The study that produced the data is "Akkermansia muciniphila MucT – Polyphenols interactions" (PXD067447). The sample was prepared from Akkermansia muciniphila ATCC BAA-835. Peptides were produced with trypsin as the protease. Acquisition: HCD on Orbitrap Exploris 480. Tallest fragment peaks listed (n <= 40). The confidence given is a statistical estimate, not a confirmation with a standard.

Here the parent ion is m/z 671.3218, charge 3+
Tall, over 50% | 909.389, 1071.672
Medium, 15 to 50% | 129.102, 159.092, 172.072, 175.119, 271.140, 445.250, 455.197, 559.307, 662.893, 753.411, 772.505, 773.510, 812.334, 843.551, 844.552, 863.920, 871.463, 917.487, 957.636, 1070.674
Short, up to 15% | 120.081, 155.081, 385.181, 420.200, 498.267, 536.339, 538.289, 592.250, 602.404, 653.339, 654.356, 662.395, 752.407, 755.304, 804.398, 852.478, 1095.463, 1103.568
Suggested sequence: KDKNGNFIWPGYGDNMR, confident
Elemental formula: C89H130N26O26S
Error: +3.2 ppm
Explained intensity: 35%
Source protein: Phosphoenolpyruvate carboxykinase [GTP] (pckG, B2URF0)
Precursor neutral mass: 2010.944 Da
Residues whose order the peaks leave open: K1-F7, G13-D14, N15-M16
Peak labels:
- immonium F, 120.081
- immonium W, 159.092
- y1, 175.119
- y3, 420.200
- y8 2+, 455.197
- y5, 592.250
- y6, 755.304
- b7, 804.398
- y7, 812.334
- y8, 909.389
- b8, 917.487
- y9, 1095.463
- b9, 1103.568
Probable second peptide in the scan: NGVNLAGLVVTKR [z=2] - b2 172.072, b3 271.140, b4 385.181, b5 498.267, y7 772.505